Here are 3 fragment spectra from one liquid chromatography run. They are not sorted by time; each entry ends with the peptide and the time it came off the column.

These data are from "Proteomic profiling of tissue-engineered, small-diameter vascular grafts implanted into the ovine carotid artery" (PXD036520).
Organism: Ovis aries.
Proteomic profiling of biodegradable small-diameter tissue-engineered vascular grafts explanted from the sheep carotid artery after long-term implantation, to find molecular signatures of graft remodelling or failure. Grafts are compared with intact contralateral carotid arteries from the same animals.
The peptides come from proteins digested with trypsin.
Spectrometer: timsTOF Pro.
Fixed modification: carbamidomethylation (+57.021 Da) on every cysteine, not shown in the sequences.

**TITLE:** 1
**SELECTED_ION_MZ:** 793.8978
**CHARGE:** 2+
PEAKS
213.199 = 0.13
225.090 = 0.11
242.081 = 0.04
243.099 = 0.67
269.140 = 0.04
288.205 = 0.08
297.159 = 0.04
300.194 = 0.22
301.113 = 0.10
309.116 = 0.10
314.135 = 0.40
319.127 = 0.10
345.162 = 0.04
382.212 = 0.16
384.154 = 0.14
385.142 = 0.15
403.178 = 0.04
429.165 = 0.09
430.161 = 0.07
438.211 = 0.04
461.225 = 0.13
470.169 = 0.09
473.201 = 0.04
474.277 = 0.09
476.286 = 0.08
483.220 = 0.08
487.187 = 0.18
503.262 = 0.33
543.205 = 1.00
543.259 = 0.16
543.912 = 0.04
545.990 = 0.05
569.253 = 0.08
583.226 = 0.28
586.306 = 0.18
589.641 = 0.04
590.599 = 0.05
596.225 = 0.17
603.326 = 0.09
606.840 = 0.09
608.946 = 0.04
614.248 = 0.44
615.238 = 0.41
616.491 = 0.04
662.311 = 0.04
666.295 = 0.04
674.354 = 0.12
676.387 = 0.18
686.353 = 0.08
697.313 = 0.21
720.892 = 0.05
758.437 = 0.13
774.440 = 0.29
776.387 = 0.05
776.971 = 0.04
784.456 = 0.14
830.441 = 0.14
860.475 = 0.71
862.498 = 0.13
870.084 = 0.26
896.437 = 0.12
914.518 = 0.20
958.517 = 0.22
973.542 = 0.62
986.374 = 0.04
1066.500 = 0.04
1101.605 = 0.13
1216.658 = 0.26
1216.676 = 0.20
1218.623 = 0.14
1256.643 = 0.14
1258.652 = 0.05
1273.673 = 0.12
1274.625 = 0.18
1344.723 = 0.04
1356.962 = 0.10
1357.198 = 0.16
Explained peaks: 543.205: b6, 860.475: y7, 243.099: b2, 973.542: y8, 614.248: b7, 314.135: b3, 300.194: internal LSV, 586.306: y4-NH3, 596.225: b7-H2O, 1256.643: y12-NH3, 1101.605: y10, 674.354: y5, 1273.673: y12, 225.090: b2-H2O, 301.113: internal AGDG, 474.277: y3, 603.326: y4, 288.205: y2
Sequence: [Acetyl]-AEAGDGALSVAEWLR
Estimated probability: 0.99
Elution time: 50.2 minutes

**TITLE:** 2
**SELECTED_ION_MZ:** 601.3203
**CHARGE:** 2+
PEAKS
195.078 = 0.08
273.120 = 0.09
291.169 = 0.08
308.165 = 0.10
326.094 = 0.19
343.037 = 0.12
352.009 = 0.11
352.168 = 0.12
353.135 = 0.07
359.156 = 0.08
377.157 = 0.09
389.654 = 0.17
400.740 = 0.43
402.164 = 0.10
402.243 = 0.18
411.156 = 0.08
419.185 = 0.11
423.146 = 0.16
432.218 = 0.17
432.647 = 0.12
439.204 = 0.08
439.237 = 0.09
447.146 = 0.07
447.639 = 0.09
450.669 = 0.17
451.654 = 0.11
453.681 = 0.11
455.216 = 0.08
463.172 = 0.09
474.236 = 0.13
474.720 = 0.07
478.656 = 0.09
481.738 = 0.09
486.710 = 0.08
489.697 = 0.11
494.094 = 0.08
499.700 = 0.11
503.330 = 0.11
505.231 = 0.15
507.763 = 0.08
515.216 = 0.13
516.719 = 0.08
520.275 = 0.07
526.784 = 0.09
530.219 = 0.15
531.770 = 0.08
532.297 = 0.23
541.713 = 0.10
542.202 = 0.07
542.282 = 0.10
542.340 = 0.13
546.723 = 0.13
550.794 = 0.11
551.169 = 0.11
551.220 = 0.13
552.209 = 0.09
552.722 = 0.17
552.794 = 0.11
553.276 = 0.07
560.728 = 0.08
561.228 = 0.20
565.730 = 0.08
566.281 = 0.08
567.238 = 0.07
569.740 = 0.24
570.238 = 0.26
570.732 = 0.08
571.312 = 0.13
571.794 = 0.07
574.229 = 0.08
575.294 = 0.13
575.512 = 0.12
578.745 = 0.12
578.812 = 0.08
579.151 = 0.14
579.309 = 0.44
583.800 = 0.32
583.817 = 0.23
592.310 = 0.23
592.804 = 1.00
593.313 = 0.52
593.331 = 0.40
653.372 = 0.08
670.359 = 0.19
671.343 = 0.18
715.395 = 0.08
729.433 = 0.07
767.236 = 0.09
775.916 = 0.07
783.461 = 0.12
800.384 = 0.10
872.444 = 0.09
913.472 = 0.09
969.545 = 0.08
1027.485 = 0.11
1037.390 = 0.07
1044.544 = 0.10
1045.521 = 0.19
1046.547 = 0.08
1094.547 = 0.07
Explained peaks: 592.804: prec-NH3^2, 400.740: y6^2, 592.310: prec-H2O^2, 670.359: y5-NH3, 402.243: y3, 671.343: b6, 783.461: y6-NH3, 550.794: y9^2, 402.164: b4, 542.282: y9-NH3^2, 800.384: b7, 913.472: b8, 273.120: b3
Sequence: TNGEIREINR
Estimated probability: 0.95
Elution time: 7.8 minutes

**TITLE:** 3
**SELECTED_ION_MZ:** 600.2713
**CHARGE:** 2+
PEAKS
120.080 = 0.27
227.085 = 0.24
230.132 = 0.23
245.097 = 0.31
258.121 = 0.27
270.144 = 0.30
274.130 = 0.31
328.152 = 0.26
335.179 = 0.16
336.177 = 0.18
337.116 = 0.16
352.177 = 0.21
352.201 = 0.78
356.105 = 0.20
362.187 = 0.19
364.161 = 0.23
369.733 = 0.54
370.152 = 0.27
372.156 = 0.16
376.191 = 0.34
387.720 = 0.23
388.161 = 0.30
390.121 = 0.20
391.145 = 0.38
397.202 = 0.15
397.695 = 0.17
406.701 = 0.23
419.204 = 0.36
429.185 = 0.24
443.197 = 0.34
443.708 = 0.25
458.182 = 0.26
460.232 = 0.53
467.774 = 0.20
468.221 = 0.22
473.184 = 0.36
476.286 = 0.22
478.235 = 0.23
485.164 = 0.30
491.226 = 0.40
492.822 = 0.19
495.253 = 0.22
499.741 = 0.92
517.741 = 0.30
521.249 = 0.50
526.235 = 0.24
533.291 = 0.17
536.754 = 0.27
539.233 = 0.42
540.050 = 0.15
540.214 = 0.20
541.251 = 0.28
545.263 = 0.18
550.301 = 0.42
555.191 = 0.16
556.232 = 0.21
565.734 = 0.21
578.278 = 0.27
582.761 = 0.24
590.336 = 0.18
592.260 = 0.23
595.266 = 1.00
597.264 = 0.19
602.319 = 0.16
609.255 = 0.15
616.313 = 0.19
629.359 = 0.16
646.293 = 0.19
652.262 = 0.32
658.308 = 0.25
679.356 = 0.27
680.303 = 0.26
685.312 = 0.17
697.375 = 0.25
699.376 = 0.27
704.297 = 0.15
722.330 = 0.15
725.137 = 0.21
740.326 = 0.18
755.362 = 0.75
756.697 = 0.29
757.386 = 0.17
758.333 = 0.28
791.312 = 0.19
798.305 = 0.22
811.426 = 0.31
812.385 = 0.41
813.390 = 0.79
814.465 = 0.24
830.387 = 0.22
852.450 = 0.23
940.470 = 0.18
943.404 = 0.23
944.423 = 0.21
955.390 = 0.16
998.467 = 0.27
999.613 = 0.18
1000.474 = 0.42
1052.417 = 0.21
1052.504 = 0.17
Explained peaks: 499.741: y8^2, 755.362: y6, 521.249: y4, 812.385: y7, 491.226: y8-NH3^2, 388.161: b3, 370.152: b3-H2O, 998.467: y8, 658.308: y5, 406.701: y7^2, 335.179: y3
Sequence: NSWGPHWGMK
Estimated probability: 0.90
Elution time: 19.5 minutes